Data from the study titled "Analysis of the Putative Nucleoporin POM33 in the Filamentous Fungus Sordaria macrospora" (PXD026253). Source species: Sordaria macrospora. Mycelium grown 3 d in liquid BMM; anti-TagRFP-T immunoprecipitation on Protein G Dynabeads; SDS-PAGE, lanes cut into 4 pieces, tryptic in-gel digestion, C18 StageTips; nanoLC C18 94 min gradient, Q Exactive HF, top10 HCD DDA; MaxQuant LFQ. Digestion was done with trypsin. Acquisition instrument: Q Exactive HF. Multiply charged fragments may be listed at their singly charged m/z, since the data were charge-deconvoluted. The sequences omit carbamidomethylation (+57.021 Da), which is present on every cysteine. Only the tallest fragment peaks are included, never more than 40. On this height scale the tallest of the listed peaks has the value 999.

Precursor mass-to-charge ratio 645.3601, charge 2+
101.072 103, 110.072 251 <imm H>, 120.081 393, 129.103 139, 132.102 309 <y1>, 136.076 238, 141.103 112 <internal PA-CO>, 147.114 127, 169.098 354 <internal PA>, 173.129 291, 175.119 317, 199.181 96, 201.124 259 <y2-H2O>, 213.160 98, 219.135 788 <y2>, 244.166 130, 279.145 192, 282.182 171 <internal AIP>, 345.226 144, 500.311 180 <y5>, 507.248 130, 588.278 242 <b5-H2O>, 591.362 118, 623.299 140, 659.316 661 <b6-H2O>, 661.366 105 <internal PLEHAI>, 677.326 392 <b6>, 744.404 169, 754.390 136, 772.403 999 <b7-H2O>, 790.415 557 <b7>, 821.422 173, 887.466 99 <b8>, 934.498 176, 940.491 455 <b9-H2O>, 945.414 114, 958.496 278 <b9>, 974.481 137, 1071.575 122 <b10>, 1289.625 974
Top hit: EPLEHAIPALSL
Certainty: 0.99
Also possible: none in contention
Modified residues: none | Elemental formula: C59H96N14O18 | Calculated monoisotopic mass: 1288.7027 Da | Precursor mass error: +2.3 ppm | Protein: ER membrane protein complex subunit 4 (SMACR_07170, A0A8S8ZTP7) | Residues: 194-205 | Precursor neutral mass: 1288.706 Da